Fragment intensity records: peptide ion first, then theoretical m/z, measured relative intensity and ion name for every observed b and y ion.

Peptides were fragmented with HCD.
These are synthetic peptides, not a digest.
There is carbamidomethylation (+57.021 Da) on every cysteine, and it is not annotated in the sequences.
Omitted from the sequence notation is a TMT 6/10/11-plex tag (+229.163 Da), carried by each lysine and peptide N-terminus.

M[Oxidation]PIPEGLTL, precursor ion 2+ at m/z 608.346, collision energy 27
```
mz 132.102 intens 6 <y1>
mz 233.150 intens 92 <y2>
mz 346.234 intens 1 <y3>
mz 377.206 intens 9 <b1>
mz 587.342 intens 100 <b3>
mz 629.350 intens 20 <y6>
mz 813.438 intens 21 <b5>
mz 839.487 intens 2 <y8>
mz 870.459 intens 79 <b6>
mz 983.543 intens 79 <b7>
mz 1084.591 intens 2 <b8>
```

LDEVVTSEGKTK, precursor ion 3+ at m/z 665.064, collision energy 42
```
mz 343.254 intens 42 <b1>
mz 376.276 intens 51 <y1>
mz 446.305 intens 35 <y4^2>
mz 458.281 intens 98 <b2>
mz 477.323 intens 46 <y2>
mz 510.826 intens 6 <y5^2>
mz 554.342 intens 9 <y6^2>
mz 587.324 intens 100 <b3>
mz 604.866 intens 17 <y7^2>
mz 654.400 intens 19 <y8^2>
mz 686.392 intens 77 <b4>
mz 703.935 intens 15 <y9^2>
mz 758.935 intens 6 <b10^2>
mz 768.456 intens 15 <y10^2>
mz 785.461 intens 38 <b5>
mz 825.969 intens 12 <y11^2>
mz 886.508 intens 16 <b6>
mz 891.603 intens 19 <y4>
mz 973.540 intens 9 <b7>
mz 1020.645 intens 6 <y5>
mz 1107.677 intens 12 <y6>
mz 1208.725 intens 21 <y7>
mz 1307.793 intens 12 <y8>
```

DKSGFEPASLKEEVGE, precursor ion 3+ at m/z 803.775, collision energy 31
```
mz 148.060 intens 3 <y1>
mz 205.082 intens 5 <y2>
mz 304.150 intens 3 <y3>
mz 345.197 intens 9 <b1>
mz 351.731 intens 3 <b2^2>
mz 395.247 intens 3 <b3^2>
mz 423.758 intens 6 <b4^2>
mz 497.292 intens 16 <b5^2>
mz 561.813 intens 100 <b6^2>
mz 610.340 intens 17 <b7^2>
mz 644.353 intens 18 <y10^2>
mz 645.858 intens 24 <b8^2>
mz 689.374 intens 13 <b9^2>
mz 708.875 intens 1 <y11^2>
mz 745.916 intens 5 <b10^2>
mz 846.509 intens 2 <b4>
mz 919.493 intens 8 <y6>
mz 924.545 intens 5 <b11^2>
mz 989.067 intens 2 <b12^2>
mz 993.577 intens 3 <b5>
mz 1032.578 intens 4 <y7>
mz 1033.065 intens 5 <y15^2>
mz 1053.588 intens 5 <b13^2>
mz 1103.122 intens 1 <b14^2>
mz 1119.609 intens 8 <y8>
mz 1122.620 intens 11 <b6>
mz 1190.647 intens 3 <y9>
mz 1287.699 intens 13 <y10>
mz 1416.742 intens 2 <y11>
```

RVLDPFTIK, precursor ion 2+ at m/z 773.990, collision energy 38
```
mz 357.229 intens 1 <b4^2>
mz 369.242 intens 3 <y4^2>
mz 376.276 intens 26 <y1>
mz 386.271 intens 10 <b1>
mz 485.340 intens 3 <b2>
mz 489.360 intens 9 <y2>
mz 590.407 intens 7 <y3>
mz 598.424 intens 4 <b3>
mz 713.451 intens 100 <b4>
mz 737.476 intens 6 <y4>
mz 834.529 intens 59 <y5>
mz 949.556 intens 2 <y6>
mz 1161.708 intens 2 <y8>
mz 1171.704 intens 1 <b8>
```